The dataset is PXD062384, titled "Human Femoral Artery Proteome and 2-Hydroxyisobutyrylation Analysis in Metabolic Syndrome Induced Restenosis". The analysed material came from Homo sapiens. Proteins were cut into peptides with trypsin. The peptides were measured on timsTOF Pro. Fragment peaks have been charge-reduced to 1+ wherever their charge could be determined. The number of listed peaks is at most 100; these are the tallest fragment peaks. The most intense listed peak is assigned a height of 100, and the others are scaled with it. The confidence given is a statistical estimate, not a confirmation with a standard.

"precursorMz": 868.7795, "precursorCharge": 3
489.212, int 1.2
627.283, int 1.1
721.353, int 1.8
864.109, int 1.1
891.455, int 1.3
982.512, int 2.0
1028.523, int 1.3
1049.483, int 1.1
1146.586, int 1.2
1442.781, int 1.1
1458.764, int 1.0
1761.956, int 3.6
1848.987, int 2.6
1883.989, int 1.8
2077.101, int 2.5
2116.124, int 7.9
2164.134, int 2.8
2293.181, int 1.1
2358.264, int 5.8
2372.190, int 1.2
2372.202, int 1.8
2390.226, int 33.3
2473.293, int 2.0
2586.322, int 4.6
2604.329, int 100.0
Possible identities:
1. MN(+0.98)NKPLFLHHVIMHGIPNFESK (confidence 50%)
2. MNN(+0.98)KPLFLHHVIMHGIPNFESK (confidence 35%)
Too few site-determining ions to place the modification firmly.
Assigned peaks, assuming the first:
y6: 721.353
y8: 891.455
y9: 1028.523
y18: 2116.124
y20: 2358.264
y21: 2473.293
b4: 489.212
b16: 1883.989
b17-NH3++: 982.512
p: 2604.329